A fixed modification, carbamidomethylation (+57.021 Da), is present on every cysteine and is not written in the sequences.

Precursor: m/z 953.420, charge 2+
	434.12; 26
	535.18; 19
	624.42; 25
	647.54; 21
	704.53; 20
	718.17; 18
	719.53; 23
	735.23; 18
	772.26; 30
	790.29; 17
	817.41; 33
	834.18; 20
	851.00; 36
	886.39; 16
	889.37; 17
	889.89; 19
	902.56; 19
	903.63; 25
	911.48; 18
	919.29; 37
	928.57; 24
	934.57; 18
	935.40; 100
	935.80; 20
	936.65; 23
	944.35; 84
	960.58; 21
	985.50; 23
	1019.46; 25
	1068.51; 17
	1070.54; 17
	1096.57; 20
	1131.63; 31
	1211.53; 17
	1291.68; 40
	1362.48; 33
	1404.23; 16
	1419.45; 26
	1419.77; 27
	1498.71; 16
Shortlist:
* QGEATGASDEGQGASQSTPK (99%)
Molecular formula: C74H120N24O35; Calculated mass: 1904.8348 Da; Matched intensity: 34%; Cleavages seen: 8 of 19; Protein: CobW C-terminal domain-containing protein (AB1Y20_007273, A0AB34IUB9); Residues: 12-31; Observed mass: 1904.825 Da; Order taken from the database: Q1-T5, S8-D9, G13-A14, S15-K20
Marked peaks: y6 647.54 | y9 903.63 | y10 960.58 | y13 1291.68 | y14 1362.48 | y15 1419.77 | b9 817.41 | b12 1131.63 | b10-H2O 928.57 | b11-H2O 985.50 | precursor-H2O++ 944.35

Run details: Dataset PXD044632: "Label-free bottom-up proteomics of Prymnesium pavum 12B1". Sampled organism(s): Prymnesium parvum. The sample: strain: 12B1; material: lyophilized cell pellet; extract: tryptic peptides (urea/SDS lysate). Enzyme used for proteolysis: trypsin. The instrument in this experiment was Orbitrap Fusion; ions were fragmented by CID. Fragments were measured at unit resolution, so match them within 0.5 m/z.